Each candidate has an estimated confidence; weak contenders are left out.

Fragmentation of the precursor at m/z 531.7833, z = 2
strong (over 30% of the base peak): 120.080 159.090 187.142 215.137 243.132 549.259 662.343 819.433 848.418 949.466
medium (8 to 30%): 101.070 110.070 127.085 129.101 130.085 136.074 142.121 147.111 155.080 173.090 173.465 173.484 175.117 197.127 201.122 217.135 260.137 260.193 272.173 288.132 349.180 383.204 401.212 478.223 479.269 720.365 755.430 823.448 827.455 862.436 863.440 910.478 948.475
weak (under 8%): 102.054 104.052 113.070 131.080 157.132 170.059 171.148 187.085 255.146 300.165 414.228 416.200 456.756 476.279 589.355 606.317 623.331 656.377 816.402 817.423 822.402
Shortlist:
* ITWLAESSR - near certain, 99%
Mods: none
Monoisotopic mass: 1061.5506 Da
Observed mass: 1061.552 Da
Residues whose order the peaks leave open: none
Annotation: 175.117 y1, 349.180 y3, 478.223 y4, 549.259 y5, 662.343 y6, 848.418 y7, 949.466 y8, 215.137 b2, 401.212 b3, 416.200 y7-NH3++, 197.127 b2-H2O, 383.204 b3-H2O, 187.142 a2, 260.137 internal TW-CO, 288.132 internal TW, 102.054 imm E, 159.090 imm W

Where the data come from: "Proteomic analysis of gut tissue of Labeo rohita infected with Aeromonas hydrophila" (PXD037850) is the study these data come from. Sample organism: Labeo rohita. Recorded for this sample: material: intestine tissue; treatment: vehicle (PBS injection); time: 48 hours post infection. Digestion of the proteins employed trypsin. Spectra were acquired by HCD fragmentation; the instrument was Orbitrap Fusion.